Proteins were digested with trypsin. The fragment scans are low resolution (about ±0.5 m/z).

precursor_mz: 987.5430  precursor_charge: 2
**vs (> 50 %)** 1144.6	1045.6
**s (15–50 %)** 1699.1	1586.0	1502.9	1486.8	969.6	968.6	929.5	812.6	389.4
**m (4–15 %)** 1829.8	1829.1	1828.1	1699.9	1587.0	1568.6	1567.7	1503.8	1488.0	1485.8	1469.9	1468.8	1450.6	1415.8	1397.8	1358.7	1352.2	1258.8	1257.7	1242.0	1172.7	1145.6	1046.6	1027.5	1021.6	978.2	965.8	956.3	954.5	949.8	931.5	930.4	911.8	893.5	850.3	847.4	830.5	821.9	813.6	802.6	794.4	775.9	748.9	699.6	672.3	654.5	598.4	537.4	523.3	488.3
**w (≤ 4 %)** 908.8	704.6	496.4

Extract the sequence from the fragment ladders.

The uncharged mass of the precursor at m/z 987.5430 (2+) is 1973.071 Da.

y series read C-terminus first; origin at water plus a proton (19.018):
y 389.4: +370.4 = a gap, left open
y 488.3: +98.9 = V
y 802.6: +314.3 = a gap (could be K/Q + W, in either order)
y 931.5: +128.9 = E
y 1045.6: +114.1 = a mass that would fit N, or G + G
y 1144.6: +99.0 = V
y 1257.7: +113.1 = L/I
y 1358.7: +101.0 = T
y 1415.8: +57.1 = G
y 1502.9: +87.1 = S
From: last y ion; to: whole peptide (MH+); difference: 471.2 = a gap, left open

Take a proton (1.007) as the start and read the b series from the N-terminus:
b 830.5: +829.5 = a gap, left open
b 929.5: +99.0 = V
b 1172.7: +243.2 = a gap (could be D + K/Q, or E + N, or G + W, or R + S, in either order)
b 1486.8: +314.1 = a gap (could be K/Q + W, in either order)
b 1586.0: +99.2 = V
b 1699.1: +113.1 = L/I
b 1828.1: +129.0 = E
Spacing between the final b ion and MH+ minus water: 128.0 = K/Q

These steps get as far as {471.2}SGTLV{114.1}E{314.1}VLE(K/Q), leaving the gaps open. Leu and Ile weigh the same, so both are written L.

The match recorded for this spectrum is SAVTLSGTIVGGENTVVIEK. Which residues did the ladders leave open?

Gap 471.2 -> SAVTL (471.269)
Gap 114.1 -> GG (114.043)
Gap 314.1 -> NTV (314.159)
The peptide's calculated mass is 1973.068 Da.

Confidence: confident, 99%
Peak assignments: {"389.4": "y3", "488.3": "y4", "523.3": "y10^2+", "598.4": "b7-H2O", "802.6": "y7", "812.6": "b9-H2O", "813.6": "b9-H2O iso1", "830.5": "b9", "850.3": "y17-H2O^2+", "908.8": "y18^2+", "929.5": "b10", "930.4": "b10 iso1", "931.5": "y8", "968.6": "b11-H2O", "1027.5": "y10-H2O", "1045.6": "y10", "1046.6": "y10 iso1", "1144.6": "y11", "1145.6": "y11 iso1", "1172.7": "b13", "1257.7": "y12", "1258.8": "y12 iso1", "1358.7": "y13", "1397.8": "y14-H2O", "1415.8": "y14", "1468.8": "b16-H2O", "1469.9": "b16-NH3", "1485.8": "y15-NH3", "1486.8": "b16", "1502.9": "y15", "1503.8": "y15 iso1", "1567.7": "b17-H2O", "1568.6": "b17-H2O iso1", "1586.0": "b17", "1587.0": "b17 iso1", "1699.1": "b18", "1699.9": "y17-NH3", "1828.1": "b19", "1829.1": "b19 iso1"}